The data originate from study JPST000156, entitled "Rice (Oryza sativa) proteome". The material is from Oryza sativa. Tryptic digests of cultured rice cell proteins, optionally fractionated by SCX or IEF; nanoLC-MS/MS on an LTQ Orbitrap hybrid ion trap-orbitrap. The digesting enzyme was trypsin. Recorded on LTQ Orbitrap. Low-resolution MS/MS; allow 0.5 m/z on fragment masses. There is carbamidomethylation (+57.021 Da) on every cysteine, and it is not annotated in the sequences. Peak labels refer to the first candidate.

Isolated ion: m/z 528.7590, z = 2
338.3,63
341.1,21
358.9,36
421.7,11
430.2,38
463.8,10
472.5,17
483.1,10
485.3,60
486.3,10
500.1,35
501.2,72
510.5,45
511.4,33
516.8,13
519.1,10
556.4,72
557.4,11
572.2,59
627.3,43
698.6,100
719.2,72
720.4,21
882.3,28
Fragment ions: 338.3 y2 +YR; 485.3 y3 +F; 556.4 y4 +A; 627.3 y5 +A; 698.6 y6 +A; 472.5 y9^2 +SSA; 358.9 b4; 430.2 b5 +A; 501.2 b6 +A; 572.2 b7 +A; 719.2 b8 +F; 882.3 b9 +Y; 341.1 b4-18; 483.1 b6-18; 486.3 y3 isotope; 557.4 y4 isotope; 720.4 b8 isotope
Candidates:
  [Acetyl]-ASSAAAAFYR (prob. 0.99)
Molecular formula: C47H69N13O15; Mass error: -0.2 ppm; Bonds covered: 7 of 9; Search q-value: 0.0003; Measured neutral mass: 1055.503 Da; Order not shown by the fragments: S2-A4